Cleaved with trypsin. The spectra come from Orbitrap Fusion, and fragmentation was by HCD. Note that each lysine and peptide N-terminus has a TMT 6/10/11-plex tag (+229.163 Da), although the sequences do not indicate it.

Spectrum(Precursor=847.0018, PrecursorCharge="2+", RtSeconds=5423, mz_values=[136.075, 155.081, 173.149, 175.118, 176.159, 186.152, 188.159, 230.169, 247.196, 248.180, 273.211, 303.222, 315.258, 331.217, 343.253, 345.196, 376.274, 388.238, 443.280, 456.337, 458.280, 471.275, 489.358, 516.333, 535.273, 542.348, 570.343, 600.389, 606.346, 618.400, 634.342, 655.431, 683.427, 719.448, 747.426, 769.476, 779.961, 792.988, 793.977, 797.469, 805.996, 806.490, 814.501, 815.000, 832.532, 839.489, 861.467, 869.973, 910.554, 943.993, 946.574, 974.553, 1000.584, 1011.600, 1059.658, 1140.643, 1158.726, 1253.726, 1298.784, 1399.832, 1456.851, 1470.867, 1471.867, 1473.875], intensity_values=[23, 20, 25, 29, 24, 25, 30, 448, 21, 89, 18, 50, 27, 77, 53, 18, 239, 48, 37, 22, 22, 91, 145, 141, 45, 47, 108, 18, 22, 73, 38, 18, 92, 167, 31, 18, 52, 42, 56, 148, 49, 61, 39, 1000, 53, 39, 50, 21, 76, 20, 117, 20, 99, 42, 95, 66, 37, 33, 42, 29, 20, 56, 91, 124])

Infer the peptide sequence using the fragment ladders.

Precursor m/z = 847.0018, charge = 2+, neutral mass = 1691.989 Da.

Stepping through the y ions from the C-terminus, beginning from water plus a proton (19.018):
y1 376.274: +357.256 = K(+229.16)
y2 489.358: +113.084 = L/I
y3 618.400: +129.042 = E
y4 719.448: +101.048 = T
y5 832.532: +113.084 = L/I
y6 946.574: +114.042 = N
y7 1059.658: +113.084 = L/I
y8 1158.726: +99.068 = V
MH+ exceeds the last y ion by 534.27, corresponding to an unassigned stretch

With a proton (1.007) as the starting point, the b ladder from the N-terminus reads:
b1 331.217: +330.210 = T with the terminal +229.16
b2 388.238: +57.021 = G
b3 535.273: +147.035 = M(+15.99)
b4 634.342: +99.069 = V
b5 747.426: +113.084 = L/I
b6 861.467: +114.041 = N
b7 974.553: +113.086 = L/I

Answer: the peptide is TGM(ox)VLNITELK, with calculated mass 1691.990 Da. The ladders do not distinguish L from I.

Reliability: secure
Peak annotations: 376.274 y1; 489.358 y2; 618.400 y3; 719.448 y4; 832.532 y5; 946.574 y6; 1059.658 y7; 1158.726 y8; 331.217 b1; 388.238 b2; 535.273 b3; 634.342 b4; 747.426 b5; 861.467 b6; 974.553 b7; 600.389 y3-18; 1298.784 y10-64; 471.275 b3-64; 570.343 b4-64; 683.427 b5-64; 797.469 b6-64; 910.554 b7-64; 1011.600 b8-64; 1140.643 b9-64; 1253.726 b10-64; 303.222 a1; 606.346 a4; 815.000 parent-64(2+); 230.169 whole tag